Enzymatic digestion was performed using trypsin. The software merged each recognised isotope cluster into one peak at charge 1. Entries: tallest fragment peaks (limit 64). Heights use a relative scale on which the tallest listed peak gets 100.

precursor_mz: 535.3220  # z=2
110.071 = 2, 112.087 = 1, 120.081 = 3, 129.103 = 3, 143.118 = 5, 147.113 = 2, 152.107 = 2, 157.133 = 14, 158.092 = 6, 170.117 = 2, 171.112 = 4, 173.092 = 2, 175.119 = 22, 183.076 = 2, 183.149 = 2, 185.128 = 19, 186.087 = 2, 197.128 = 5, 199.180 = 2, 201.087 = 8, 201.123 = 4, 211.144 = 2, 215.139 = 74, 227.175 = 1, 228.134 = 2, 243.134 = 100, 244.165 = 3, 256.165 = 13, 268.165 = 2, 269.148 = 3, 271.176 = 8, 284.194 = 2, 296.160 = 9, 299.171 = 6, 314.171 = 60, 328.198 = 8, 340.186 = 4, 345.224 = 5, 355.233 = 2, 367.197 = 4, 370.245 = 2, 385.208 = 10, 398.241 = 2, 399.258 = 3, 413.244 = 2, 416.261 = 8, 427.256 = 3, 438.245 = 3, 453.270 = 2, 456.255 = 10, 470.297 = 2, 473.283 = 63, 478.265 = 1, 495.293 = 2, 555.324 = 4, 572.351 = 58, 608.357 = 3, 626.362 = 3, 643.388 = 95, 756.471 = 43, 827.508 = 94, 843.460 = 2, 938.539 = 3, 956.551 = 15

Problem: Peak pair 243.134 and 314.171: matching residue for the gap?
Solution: The two peaks differ by 71.037; this matches alanine (A), residue mass 71.037.

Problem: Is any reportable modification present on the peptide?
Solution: No, nothing to report.

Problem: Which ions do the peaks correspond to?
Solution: 175.12 is y1 | 345.22 is y3 | 416.26 is y4 | 473.28 is y5 | 572.35 is y6 | 643.39 is y7 | 756.47 is y8 | 827.51 is y9 | 956.55 is y10 | 243.13 is b2 | 314.17 is b3 | 427.26 is b4 | 158.09 is y1-17 | 271.18 is y2-17 | 328.20 is y3-17 | 456.26 is y5-17 | 555.32 is y6-17 | 626.36 is y7-17 | 938.54 is y10-18 | 296.16 is b3-18 | 215.14 is a2 | 399.26 is a4 | 143.12 is int. AV-28 | 157.13 is int. AL-28 | 171.11 is int. AV | 173.09 is int. EA-28 | 183.08 is int. EA-18 | 185.13 is int. AL | 186.09 is int. GAG | 201.09 is int. EA | 228.13 is int. AVG | 256.17 is int. ALA | 284.19 is int. LAV | 299.17 is int. AVGA | 355.23 is int. ALAV | 385.21 is int. EALA | 112.09 is imm. R-17

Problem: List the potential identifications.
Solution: LEALAVGAGLR
Certainty: 0.99